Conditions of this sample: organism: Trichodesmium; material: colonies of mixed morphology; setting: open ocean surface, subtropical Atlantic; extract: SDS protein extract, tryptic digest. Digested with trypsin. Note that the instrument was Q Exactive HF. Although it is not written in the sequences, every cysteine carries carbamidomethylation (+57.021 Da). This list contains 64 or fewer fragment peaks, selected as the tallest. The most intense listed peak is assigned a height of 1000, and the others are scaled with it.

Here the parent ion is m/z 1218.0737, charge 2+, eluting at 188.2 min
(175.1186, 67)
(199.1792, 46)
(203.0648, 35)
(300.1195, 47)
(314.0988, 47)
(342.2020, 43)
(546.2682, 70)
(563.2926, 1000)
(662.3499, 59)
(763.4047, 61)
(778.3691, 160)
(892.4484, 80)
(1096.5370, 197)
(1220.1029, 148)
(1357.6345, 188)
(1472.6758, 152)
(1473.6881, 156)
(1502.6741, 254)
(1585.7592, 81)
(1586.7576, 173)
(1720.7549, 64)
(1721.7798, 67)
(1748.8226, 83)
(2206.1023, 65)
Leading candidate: LLDSEEYLDNFGFETVPYQR - 99%
Mods: none
Precursor error: -0.0 ppm
Bond coverage: 9 of 19
Residues whose order the peaks leave open: L1-D3, S4-E6, D9-F11, G12-F13, T15-V16, P17-Q19
Fragment annotation: 175.1186 = y1, 199.1792 = a2, 203.0648 = internal DS, 342.2020 = b3, 546.2682 = y4-NH3, 563.2926 = y4, 763.4047 = y6, 892.4484 = y7, 1096.5370 = y9, 1472.6758 = y12, 1473.6881 = y12 13C, 1585.7592 = y13, 1748.8226 = y14